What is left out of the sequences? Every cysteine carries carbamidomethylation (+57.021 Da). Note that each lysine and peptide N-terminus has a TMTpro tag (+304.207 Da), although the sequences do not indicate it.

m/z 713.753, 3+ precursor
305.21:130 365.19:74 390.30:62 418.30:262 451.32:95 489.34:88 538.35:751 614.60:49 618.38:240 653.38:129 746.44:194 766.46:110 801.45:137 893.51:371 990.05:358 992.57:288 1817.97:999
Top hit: LAEQFPRQVLDSK (very strong)
Mods: only the fixed ones | Chemical formula: C84[13C]14H161N21[15N]4O27 | Share of listed intensity explained: 59% | Bond coverage: 9 of 12 | Organism: Homo sapiens | Neutral mass: 2138.237 Da
Annotation:
305.21 130 intact tag
365.19 74 unassigned
390.30 62 a1+
418.30 262 b1+
451.32 95 y1+
489.34 88 b2+
538.35 751 y2+
614.60 49 unassigned
618.38 240 b3+
653.38 129 y3+
746.44 194 b4+
766.46 110 y4+
801.45 137 b11++
893.51 371 b5+
990.05 358 unassigned
992.57 288 unassigned
1817.97 999 unassigned

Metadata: The biological source of the sample is Homo sapiens. Recorded for this sample: run type: fraction series; extract: whole proteome (no phospho-enrichment); tmt channels: vehicle (DMSO) or ALK inhibitor (AL1), monoculture or coculture with fibroblasts, 4 replicates each; fraction: 18. Digestion protease: trypsin. Acquired on Q Exactive.